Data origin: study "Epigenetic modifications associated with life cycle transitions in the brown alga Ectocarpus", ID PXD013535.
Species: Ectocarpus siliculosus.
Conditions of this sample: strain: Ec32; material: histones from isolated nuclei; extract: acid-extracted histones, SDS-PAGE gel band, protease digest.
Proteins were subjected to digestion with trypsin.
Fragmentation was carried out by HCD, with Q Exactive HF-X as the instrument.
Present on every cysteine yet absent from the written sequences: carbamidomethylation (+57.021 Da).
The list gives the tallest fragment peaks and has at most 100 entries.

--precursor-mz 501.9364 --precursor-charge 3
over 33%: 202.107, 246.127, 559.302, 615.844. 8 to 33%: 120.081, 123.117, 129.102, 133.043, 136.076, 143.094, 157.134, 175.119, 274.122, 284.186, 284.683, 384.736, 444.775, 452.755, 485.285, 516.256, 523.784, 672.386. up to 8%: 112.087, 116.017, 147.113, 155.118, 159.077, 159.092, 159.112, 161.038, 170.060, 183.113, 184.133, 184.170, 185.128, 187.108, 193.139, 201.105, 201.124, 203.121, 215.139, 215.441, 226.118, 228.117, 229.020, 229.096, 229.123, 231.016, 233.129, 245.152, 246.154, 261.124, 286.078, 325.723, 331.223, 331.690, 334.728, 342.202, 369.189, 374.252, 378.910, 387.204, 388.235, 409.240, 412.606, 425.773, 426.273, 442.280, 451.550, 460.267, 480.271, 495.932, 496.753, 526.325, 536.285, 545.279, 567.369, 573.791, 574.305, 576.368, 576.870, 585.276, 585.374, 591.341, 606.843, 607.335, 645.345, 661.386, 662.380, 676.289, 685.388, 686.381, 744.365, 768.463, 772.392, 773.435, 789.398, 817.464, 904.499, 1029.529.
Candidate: CILASGLSLEERR
Estimated probability: 0.99
Formula: C62H110N20O21S
Precursor error: -0.1 ppm
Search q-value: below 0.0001
Protein: Uncharacterized protein (Esi_0023_0016, D8LIT4)
Protein positions: 14-26
Observed mass: 1502.787 Da
What each peak is: 112.087 = immonium R-NH3, 133.043 = a1, 157.134 = int LA-CO, 159.077 = int AS, 175.119 = y1, 183.113 = int LS-H2O, 185.128 = int LA, 201.124 = int LS, 246.127 = a2, 274.122 = b2, 331.223 = y2, 387.204 = b3, 460.267 = y3, 480.271 = y8++, 495.932 = prec-H2O+++, 523.784 = y9++, 545.279 = b5, 559.302 = y10++, 606.843 = y11-H2O++, 607.335 = y11-NH3++, 615.844 = y11++, 672.386 = y12++, 772.392 = y6-NH3, 1029.529 = y9-NH3